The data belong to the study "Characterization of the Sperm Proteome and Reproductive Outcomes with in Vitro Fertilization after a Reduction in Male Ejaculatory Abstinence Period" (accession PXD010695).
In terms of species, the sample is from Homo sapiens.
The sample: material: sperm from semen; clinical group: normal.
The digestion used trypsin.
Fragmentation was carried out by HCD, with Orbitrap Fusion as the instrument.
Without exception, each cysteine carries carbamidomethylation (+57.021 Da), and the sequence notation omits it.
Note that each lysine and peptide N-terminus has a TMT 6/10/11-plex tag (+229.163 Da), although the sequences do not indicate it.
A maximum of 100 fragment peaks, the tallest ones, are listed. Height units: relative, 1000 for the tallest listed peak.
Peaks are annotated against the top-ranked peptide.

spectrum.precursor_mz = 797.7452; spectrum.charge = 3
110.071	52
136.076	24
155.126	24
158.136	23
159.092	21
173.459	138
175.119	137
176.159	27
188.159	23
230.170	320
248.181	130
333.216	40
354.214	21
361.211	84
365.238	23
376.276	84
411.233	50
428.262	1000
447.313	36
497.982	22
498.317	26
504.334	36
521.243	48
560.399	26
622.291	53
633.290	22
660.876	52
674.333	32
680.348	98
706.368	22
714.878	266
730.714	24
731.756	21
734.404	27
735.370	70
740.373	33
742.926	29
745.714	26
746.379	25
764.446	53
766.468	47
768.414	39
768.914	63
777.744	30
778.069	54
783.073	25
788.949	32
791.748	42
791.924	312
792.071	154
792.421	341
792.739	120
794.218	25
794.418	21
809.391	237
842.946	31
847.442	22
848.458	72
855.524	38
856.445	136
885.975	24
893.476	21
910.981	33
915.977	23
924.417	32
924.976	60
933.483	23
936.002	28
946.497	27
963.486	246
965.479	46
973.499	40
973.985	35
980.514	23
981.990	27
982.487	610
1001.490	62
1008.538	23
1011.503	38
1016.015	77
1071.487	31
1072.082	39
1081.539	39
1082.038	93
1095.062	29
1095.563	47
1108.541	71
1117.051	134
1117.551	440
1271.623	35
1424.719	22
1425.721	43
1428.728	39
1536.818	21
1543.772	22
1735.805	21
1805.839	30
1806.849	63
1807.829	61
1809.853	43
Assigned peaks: 110.071 imm H; 175.119 y1; 230.170 tag ion; 333.216 a1; 354.214 y3-NH3; 361.211 b1; 411.233 y4-NH3; 428.262 y4; 521.243 b2; 622.291 b3; 660.876 b7 2+; 680.348 y6; 706.368 y10-NH3 2+; 714.878 y10 2+; 734.404 b8 2+; 735.370 b4; 791.748 parent-H2O 3+; 791.924 b9 2+; 792.071 parent-NH3 3+; 792.421 b9 2+ 13C; 809.391 y7; 847.442 b10-H2O 2+; 848.458 b5; 856.445 b10 2+; 915.977 b11-H2O 2+; 924.417 y8; 924.976 b11 2+; 936.002 y14 2+; 963.486 b6; 982.487 b12 2+; 1016.015 y15 2+; 1071.487 y9; 1543.772 y11
Match: MCTLIDKFDEHDGPVR
Estimated probability: 99%
Modifications: only the fixed ones; Chemical formula: C98[13C]8H169N25[15N]2O31S2; Calculated mass: 2390.2128 Da; Bonds covered: 13 of 15; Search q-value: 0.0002; Protein: Coatomer subunit alpha (COPA, P53621); Order taken from the database: G13-V15